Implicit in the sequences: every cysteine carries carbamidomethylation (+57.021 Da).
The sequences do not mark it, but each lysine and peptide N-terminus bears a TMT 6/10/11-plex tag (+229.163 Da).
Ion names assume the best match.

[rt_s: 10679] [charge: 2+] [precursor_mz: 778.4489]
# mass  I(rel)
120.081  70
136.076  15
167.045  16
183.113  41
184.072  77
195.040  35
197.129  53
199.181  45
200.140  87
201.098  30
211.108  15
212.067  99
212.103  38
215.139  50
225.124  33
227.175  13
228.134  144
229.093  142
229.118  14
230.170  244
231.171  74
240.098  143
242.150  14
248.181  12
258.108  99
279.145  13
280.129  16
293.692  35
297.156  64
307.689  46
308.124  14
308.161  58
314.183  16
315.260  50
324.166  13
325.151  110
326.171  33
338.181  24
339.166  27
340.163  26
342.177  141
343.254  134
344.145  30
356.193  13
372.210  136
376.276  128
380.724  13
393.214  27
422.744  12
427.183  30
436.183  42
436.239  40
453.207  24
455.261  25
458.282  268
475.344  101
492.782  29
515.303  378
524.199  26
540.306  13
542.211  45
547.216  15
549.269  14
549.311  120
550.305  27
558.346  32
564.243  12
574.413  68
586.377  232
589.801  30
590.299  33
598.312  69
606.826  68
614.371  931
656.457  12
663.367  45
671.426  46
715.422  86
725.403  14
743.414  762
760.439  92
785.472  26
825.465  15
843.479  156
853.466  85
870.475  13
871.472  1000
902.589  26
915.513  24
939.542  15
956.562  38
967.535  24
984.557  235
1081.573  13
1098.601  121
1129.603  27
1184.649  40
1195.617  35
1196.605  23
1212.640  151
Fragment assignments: 231.171 y2 +LV; 343.254 b1 +I; 458.282 b2 +D; 515.303 b3 +G; 614.371 b4 +V; 743.414 b5 +E; 871.472 b6 +Q; 984.557 b7 +L; 1098.601 b8 +N; 1212.640 b9 +N; 725.403 b5-H2O; 853.466 b6-H2O; 967.535 b7-NH3; 1081.573 b8-NH3; 1195.617 b9-NH3; 315.260 a1; 586.377 a4; 715.422 a5; 843.479 a6; 956.562 a7; 1184.649 a9; 199.181 IL-CO internal; 200.140 LN-CO internal; 201.098 NN-CO internal; 211.108 VE-H2O internal; 227.175 IL internal; 228.134 LN internal; 229.093 NN internal; 229.118 VE internal; 240.098 EQ-H2O internal; 242.150 QL internal; 258.108 EQ internal; 342.177 LNN internal; 356.193 QLN internal; 455.261 LNNI internal; 230.170 intact tag
Candidate: IDGVEQLNNILV
Match probability: 0.99
Modified residues: only the fixed ones
Molecular formula: C66[13C]4H119N16[15N]O22
Error: +0.8 ppm
Intensity explained: 70%
Bonds covered: 10 of 11
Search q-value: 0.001
Protein match: Vesicle-fusing ATPase (NSF, P46459)
Species: Homo sapiens
Observed mass: 1554.883 Da
Cleavage: one end was not made by the enzyme
Order not shown by the fragments: L11-V12

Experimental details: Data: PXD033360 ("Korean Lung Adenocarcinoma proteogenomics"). The origin of the sample is Homo sapiens. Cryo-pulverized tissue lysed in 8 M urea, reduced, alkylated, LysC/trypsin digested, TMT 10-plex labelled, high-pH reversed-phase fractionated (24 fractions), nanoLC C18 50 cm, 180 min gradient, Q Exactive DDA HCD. Sample details: material: lung tissue; clinical group: never-smoker lung adenocarcinoma without EGFR or ALK alteration; extract: tryptic peptides, high-pH reversed-phase fraction, global proteome; fraction: 16. Digestion of the proteins employed trypsin. Run on Q Exactive, fragmented with HCD.